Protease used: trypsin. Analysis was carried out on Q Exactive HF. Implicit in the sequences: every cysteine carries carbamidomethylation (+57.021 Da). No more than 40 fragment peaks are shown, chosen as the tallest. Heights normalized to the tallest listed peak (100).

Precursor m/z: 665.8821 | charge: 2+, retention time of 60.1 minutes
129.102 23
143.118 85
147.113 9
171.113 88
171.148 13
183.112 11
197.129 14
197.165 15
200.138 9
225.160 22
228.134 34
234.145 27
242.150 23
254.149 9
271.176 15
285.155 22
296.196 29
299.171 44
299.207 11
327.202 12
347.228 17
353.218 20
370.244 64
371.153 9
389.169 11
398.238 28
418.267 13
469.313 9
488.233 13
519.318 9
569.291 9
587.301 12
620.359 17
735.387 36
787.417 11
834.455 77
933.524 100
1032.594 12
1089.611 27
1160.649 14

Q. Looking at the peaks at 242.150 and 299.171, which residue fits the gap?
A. Here the gap is 57.021, a match for glycine (G) with its residue mass of 57.021.

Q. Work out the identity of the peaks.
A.
147.113: y1
234.145: y2
347.228: y3
418.267: y4
519.318: y5
620.359: y6
735.387: y7
834.455: y8
933.524: y9
1032.594: y10
1089.611: y11
1160.649: y12
171.113: b2
242.150: b3
299.171: b4
398.238: b5
129.102: y1-H2O
143.118: a2
271.176: a4
370.244: a5
228.134: AGV internal
327.202: AGVV internal
389.169: DTTA internal

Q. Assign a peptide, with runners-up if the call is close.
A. GLAGVVVDTTAISK
Chance of being right: 99%

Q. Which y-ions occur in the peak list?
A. y1, y2, y3, y4, y5, y6, y7, y8, y9, y10, y11 and y12.

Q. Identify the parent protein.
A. Citrate synthase (F6W70_01640, A0AAD3ZYN8, Microbacterium maritypicum), residues 9 to 22 (other genes whose proteins hold it: 2).